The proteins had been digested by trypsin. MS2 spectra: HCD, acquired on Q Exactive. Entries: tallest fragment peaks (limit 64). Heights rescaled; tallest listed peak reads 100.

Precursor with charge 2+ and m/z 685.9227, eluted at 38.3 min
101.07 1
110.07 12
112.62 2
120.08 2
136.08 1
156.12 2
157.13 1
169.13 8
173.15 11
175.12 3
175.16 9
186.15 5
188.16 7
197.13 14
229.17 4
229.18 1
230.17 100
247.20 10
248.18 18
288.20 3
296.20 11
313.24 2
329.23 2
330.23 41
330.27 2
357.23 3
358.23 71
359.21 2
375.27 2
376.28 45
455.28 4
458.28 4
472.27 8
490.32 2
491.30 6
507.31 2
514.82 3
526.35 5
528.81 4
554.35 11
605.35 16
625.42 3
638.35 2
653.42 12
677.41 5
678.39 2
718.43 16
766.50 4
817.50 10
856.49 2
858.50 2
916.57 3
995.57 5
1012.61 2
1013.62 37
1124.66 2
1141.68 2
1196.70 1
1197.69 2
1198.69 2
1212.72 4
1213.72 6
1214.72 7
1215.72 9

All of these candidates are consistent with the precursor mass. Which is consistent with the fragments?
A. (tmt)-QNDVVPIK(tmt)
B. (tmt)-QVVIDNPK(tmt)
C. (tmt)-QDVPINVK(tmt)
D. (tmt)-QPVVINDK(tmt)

(tmt)-QPVVINDK(tmt) (D).

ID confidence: firm
Peak labels:
376.28	y1
491.30	y2
605.35	y3
718.43	y4
817.50	y5
916.57	y6
1013.62	y7
507.31	y7²⁺
358.23	b1
455.28	b2
554.35	b3
653.42	b4
766.50	b5
995.57	b7
330.23	a1
526.35	a3
625.42	a4
677.41	precursor-NH3²⁺
169.13	int. PV-CO
197.13	int. PV
296.20	int. PVV
638.35	int. PVVIND
101.07	Q immonium
230.17	intact tag